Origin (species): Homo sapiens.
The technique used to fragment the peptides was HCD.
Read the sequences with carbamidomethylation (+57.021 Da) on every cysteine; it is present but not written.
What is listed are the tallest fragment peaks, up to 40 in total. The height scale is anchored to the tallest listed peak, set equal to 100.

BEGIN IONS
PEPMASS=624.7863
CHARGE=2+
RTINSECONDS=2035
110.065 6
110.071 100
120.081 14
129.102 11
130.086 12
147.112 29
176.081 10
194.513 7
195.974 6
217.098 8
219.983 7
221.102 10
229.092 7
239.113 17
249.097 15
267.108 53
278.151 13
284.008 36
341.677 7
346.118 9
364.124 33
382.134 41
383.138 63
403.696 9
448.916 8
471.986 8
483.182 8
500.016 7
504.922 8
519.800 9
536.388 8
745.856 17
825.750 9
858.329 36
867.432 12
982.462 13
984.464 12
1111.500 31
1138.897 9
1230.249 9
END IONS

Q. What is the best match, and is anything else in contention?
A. HEDTFNNLMK (almost certain, 99%)

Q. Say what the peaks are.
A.
110.07,immonium H
120.08,immonium F
129.10,y1-H2O
130.09,y1-NH3
147.11,y1
229.09,internal NN
239.11,a2
249.10,b2-H2O
267.11,b2
278.15,y2
364.12,b3-H2O
382.13,b3
483.18,b4
858.33,b7
867.43,y7
982.46,y8
1111.50,y9

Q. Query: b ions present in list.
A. b2, b3, b4 and b7.

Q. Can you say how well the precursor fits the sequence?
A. Computed m/z 624.7875, giving -1.9 ppm error.